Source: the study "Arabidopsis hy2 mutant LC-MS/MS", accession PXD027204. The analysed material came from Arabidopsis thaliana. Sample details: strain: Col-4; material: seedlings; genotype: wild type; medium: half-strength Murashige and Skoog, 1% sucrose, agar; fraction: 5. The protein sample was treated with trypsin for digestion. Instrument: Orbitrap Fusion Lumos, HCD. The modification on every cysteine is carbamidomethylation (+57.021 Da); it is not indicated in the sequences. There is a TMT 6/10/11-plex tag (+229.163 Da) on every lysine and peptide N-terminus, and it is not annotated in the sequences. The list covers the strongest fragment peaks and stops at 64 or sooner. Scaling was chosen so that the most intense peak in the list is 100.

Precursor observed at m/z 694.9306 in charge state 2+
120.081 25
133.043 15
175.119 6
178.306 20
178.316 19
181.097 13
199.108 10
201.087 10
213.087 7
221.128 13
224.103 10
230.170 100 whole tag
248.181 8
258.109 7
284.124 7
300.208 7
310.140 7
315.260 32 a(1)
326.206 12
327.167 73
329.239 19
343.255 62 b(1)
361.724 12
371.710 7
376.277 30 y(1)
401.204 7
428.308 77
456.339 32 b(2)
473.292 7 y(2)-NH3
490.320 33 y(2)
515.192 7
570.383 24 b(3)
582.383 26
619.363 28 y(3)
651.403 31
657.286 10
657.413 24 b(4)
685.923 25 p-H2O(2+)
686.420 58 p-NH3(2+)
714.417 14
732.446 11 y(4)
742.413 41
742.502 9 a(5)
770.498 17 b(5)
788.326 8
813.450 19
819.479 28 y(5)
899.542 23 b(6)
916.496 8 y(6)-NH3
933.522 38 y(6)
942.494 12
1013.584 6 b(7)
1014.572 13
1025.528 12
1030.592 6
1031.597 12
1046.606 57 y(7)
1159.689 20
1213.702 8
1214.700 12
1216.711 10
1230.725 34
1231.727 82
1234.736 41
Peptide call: LLNSIENK
Match confidence: 0.99
Modified residues: only the fixed ones
Theoretical neutral mass: 1387.8441 Da
Matched intensity: 45%
Neutral mass: 1387.847 Da
Residues whose order the peaks leave open: none